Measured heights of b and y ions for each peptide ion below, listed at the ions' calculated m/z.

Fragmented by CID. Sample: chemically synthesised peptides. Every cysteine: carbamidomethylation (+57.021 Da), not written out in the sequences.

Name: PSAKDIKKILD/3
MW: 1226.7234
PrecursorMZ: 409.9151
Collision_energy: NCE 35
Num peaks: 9
365.247 100 y6 2+
384.224 2 b4
488.308 4 y4
491.308 2 b9 2+
499.251 20 b5
522.327 3 y9 2+
547.850 3 b10 2+
565.843 9 y10 2+
616.403 3 y5

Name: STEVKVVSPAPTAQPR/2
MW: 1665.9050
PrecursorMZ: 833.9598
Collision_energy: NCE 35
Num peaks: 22
272.172 3 y2
318.130 6 b3
400.230 3 y3
417.198 12 b4
471.267 2 y4
545.293 5 b5
625.864 28 y12 2+
644.361 35 b6
669.368 13 y6
675.399 16 y13 2+
698.378 1 b14 2+
740.405 6 y7
743.430 36 b7
790.444 1 y15 2+
837.458 7 y8
924.490 100 y9
998.552 4 b10
1023.558 90 y10
1122.627 52 y11
1250.722 13 y12
1267.689 2 b13
1395.748 4 b14

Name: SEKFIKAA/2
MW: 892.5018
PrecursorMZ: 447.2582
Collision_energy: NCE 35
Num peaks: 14
161.092 21 y2
217.082 22 b2
289.187 26 y3
339.221 76 y6 2+
345.177 10 b3
367.216 15 b6 2+
402.271 100 y4
403.742 32 y7 2+
492.245 18 b4
549.340 56 y5
605.329 45 b5
677.434 48 y6
733.424 32 b6
804.461 1 b7

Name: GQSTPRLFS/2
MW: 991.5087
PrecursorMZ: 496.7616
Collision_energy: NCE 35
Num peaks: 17
186.087 42 b2
253.118 9 y2
273.119 11 b3
310.182 2 y5 2+
366.202 3 y3
374.167 14 b4
404.222 3 y7 2+
444.240 69 b8 2+
468.251 4 y8 2+
471.220 5 b5
522.303 3 y4
619.356 83 y5
627.321 4 b6
720.404 37 y6
740.405 12 b7
807.436 100 y7
887.473 11 b8

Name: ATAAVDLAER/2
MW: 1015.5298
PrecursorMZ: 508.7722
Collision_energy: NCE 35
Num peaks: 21
173.092 10 b2
175.119 17 y1
244.129 9 b3
302.158 3 y5 2+
304.162 23 y2
315.166 27 b4
351.693 9 y6 2+
375.199 31 y3
387.211 16 y7 2+
414.235 44 b5
422.730 39 y8 2+
473.254 17 y9 2+
488.283 29 y4
529.262 10 b6
603.310 100 y5
642.346 20 b7
702.378 71 y6
713.383 17 b8
773.415 39 y7
842.425 16 b9
844.452 51 y8

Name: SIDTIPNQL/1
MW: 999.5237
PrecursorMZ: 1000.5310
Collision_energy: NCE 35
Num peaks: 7
471.256 100 y4
530.282 4 b5
584.340 3 y5
685.388 3 y6
741.378 2 b7
800.415 6 y7
869.436 23 b8

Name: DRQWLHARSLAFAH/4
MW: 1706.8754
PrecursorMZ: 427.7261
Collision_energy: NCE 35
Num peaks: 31
156.077 31 y1
227.114 5 y2
272.135 3 b2
279.655 22 y5 2+
293.640 7 b4 2+
337.182 51 y9 3+
350.182 8 b5 2+
355.190 5 b8 3+
374.182 8 y3
374.877 10 y10 3+
384.200 8 b9 3+
400.194 15 b3
401.222 7 y7 2+
418.712 12 b6 2+
421.895 2 b10 3+
436.741 34 y8 2+
445.219 24 y4
479.590 3 y12 3+
494.597 27 b12 3+
505.270 100 y9 2+
518.276 32 b13 3+
558.303 5 y5
561.812 12 y10 2+
575.797 2 b9 2+
586.273 41 b4
632.339 5 b10 2+
654.852 2 y11 2+
667.857 44 b11 2+
699.357 17 b5
718.881 3 y12 2+
741.392 71 b12 2+

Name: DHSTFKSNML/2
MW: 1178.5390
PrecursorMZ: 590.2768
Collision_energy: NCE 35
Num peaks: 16
253.093 90 b2
263.142 7 y2
340.125 16 b3
377.185 2 y3
441.173 14 b4
459.209 13 b8 2+
464.217 4 y4
524.729 67 b9 2+
532.763 49 y9 2+
716.336 10 b6
739.381 19 y6
803.368 3 b7
840.428 45 y7
917.411 9 b8
927.460 100 y8
1048.452 4 b9

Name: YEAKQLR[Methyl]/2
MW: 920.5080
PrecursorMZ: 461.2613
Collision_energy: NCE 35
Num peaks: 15
189.135 7 y1
246.626 2 b4 2+
279.690 3 y4 2+
293.113 41 b2
302.219 9 y2
315.208 81 y5 2+
364.150 10 b3
379.730 9 y6 2+
430.277 45 y3
492.245 2 b4
558.372 23 y4
620.304 3 b5
629.409 100 y5
733.388 4 b6
758.452 3 y6

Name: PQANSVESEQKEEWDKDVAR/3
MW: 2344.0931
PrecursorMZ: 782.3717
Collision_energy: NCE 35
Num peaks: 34
226.119 3 b2
297.156 2 b3
345.224 6 y3
411.199 2 b4
445.230 2 y7 2+
460.251 2 y4
509.751 1 y8 2+
574.273 2 y9 2+
588.346 11 y5
638.320 3 y10 2+
702.349 3 y11 2+
703.373 5 y6
726.342 2 b7
728.831 2 b13 2+
766.871 2 y12 2+
810.387 12 y13 2+
874.908 13 y14 2+
879.384 10 b15 2+
889.453 5 y7
924.442 9 y15 2+
942.416 1 b9
943.432 2 b16 2+
967.958 16 y16 2+
1000.945 11 b17 2+
1018.495 5 y8
1024.980 14 y17 2+
1050.479 1 b18 2+
1060.498 100 y18 2+
1070.475 1 b10
1085.998 8 b19 2+
1124.527 11 y19 2+
1147.538 5 y9
1275.633 2 y10
1532.734 1 y12

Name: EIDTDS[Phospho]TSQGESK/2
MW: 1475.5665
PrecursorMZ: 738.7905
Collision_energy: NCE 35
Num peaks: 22
234.145 35 y2
243.134 12 b2
358.161 7 b3
363.187 12 y3
420.209 55 y4
459.209 10 b4
509.690 4 y9 2+
548.267 36 y5
560.214 44 y10 2+
574.235 25 b5
617.727 63 y11 2+
635.299 5 y6
674.269 19 y12 2+
903.346 100 y8
929.314 1 b8
1018.372 70 y9
1057.372 5 b9
1114.394 6 b10
1119.420 39 y10
1234.447 55 y11
1243.436 18 b11
1330.468 6 b12

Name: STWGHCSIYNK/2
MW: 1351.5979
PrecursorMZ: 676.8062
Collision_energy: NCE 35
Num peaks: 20
261.156 12 y2
424.219 21 y3
461.216 18 y7 2+
489.727 8 y8 2+
537.303 5 y4
546.732 3 b9 2+
569.247 17 b5
582.766 100 y9 2+
603.753 2 b10 2+
624.335 16 y5
633.290 14 y10 2+
729.277 7 b6
784.366 28 y6
816.309 6 b7
921.425 21 y7
929.393 28 b8
978.446 33 y8
1092.457 26 b9
1164.526 10 y9
1206.500 19 b10

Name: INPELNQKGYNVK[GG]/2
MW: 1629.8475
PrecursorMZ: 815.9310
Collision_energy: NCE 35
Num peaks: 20
261.156 7 y1
360.224 6 y2
454.230 3 b4
474.267 4 y3
567.314 2 b5
637.330 2 y4
681.357 1 b6
685.857 4 b12 2+
694.352 10 y5
702.367 100 y11 2+
759.389 14 y12 2+
822.447 2 y6
937.510 2 b8
950.505 2 y7
1064.548 8 y8
1157.595 5 b10
1177.632 4 y9
1271.638 5 b11
1370.706 10 b12
1403.728 4 y11

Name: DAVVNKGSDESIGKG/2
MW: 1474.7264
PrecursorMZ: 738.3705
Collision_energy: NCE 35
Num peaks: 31
261.156 20 y3
286.140 27 b3
342.687 4 b7 2+
374.240 8 y4
385.208 9 b4
386.203 3 b8 2+
461.272 18 y5
489.249 4 y10 2+
499.251 5 b5
546.270 17 y11 2+
551.754 1 b11 2+
590.314 54 y6
595.804 51 y12 2+
627.346 5 b6
636.807 4 b13 2+
645.338 27 y13 2+
680.857 85 y14 2+
684.367 9 b7
700.854 4 b14 2+
705.341 13 y7
771.400 8 b8
792.373 12 y8
849.395 100 y9
886.427 52 b9
977.490 34 y10
1015.469 13 b10
1091.533 57 y11
1102.501 10 b11
1190.601 27 y12
1215.585 33 b12
1272.607 18 b13